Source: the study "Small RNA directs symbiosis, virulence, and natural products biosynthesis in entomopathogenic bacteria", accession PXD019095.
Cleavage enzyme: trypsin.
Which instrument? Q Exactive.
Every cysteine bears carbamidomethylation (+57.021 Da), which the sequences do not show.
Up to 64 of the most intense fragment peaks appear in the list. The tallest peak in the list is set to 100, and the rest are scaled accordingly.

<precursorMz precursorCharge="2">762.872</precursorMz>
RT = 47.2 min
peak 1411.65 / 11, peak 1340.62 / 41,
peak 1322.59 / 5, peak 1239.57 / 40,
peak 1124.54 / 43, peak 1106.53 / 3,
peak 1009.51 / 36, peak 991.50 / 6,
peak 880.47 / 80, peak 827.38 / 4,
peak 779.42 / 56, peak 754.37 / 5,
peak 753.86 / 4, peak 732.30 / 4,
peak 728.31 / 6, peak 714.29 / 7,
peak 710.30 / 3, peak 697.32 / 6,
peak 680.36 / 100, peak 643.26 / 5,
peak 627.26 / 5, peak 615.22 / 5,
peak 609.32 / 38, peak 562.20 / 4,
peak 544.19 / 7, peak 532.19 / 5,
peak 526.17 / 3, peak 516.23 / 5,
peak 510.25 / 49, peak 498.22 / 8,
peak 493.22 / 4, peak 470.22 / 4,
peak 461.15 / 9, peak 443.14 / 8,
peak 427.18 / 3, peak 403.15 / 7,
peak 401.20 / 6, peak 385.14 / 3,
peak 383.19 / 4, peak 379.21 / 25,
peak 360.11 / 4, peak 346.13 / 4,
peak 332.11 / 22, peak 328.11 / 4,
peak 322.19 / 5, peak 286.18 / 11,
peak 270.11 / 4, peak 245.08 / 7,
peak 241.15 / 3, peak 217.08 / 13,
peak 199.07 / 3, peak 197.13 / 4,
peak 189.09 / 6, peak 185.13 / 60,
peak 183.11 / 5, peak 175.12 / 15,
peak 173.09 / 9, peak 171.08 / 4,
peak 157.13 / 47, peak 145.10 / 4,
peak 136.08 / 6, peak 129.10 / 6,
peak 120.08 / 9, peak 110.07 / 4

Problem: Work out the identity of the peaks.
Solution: 175.12 (y(1)) | 322.19 (y(2)) | 379.21 (y(3)) | 510.25 (y(4)) | 609.32 (y(5)) | 680.36 (y(6)) | 779.42 (y(7)) | 880.47 (y(8)) | 1009.51 (y(9)) | 1124.54 (y(10)) | 1239.57 (y(11)) | 1340.62 (y(12)) | 1411.65 (y(13)) | 185.13 (b(2)) | 286.18 (b(3)) | 401.20 (b(4)) | 516.23 (b(5)) | 493.22 (y(4)-NH3) | 991.50 (y(9)-H2O) | 1106.53 (y(10)-H2O) | 697.32 (y(13)-H2O²⁺) | 383.19 (b(4)-H2O) | 498.22 (b(5)-H2O) | 627.26 (b(6)-H2O) | 728.31 (b(7)-H2O) | 827.38 (b(8)-H2O) | 157.13 (a(2)) | 753.86 (parent-H2O²⁺) | 145.10 (internal AT-CO) | 173.09 (internal AT) | 189.09 (internal TD-CO) | 199.07 (internal TD-H2O) | 217.08 (internal TD) | 245.08 (internal DE) | 328.11 (internal DET-H2O) | 332.11 (internal TDD) | 346.13 (internal DET) | 360.11 (internal DDE) | 403.15 (internal ATDD) | 461.15 (internal TDDE) | 120.08 (Imm-F) | 754.37 (parent-H2O²⁺+i)

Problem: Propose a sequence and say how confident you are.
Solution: LATDDETVAVMGFR
Confidence: near certain

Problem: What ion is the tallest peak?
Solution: You are looking at y(6) at m/z 680.36, which corresponds to the last 6 residues (AVMGFR), charge 1+.